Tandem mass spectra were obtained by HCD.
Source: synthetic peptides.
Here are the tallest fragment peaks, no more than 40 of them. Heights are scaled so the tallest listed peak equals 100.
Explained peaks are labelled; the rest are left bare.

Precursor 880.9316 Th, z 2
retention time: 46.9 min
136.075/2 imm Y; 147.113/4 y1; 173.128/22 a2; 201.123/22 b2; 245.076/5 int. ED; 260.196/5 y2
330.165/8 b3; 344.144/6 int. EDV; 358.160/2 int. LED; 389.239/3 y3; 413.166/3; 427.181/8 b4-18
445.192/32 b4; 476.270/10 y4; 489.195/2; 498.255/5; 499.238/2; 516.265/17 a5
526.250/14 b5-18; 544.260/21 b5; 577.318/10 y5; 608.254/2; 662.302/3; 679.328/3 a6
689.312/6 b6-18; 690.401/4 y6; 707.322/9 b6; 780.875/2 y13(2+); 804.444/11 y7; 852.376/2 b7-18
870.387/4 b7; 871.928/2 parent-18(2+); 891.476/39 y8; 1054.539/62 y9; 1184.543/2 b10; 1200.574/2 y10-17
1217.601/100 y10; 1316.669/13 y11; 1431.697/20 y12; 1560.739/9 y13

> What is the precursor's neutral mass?
1759.849 Da; that is (m/z − 1.00728) times 2.

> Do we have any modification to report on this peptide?
No, there is none to report.

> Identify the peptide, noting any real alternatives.
SLEDVYYSNLTSELK
Confidence: confident

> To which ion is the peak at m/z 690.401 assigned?
That peak, m/z 690.401, is y6: the last 6 residues (LTSELK), charge 1+.

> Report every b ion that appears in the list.
b2, b3, b4, b5, b6, b7 and b10.

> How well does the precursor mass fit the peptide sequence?
The deviation from the calculated m/z of 880.9331 is -1.7 ppm.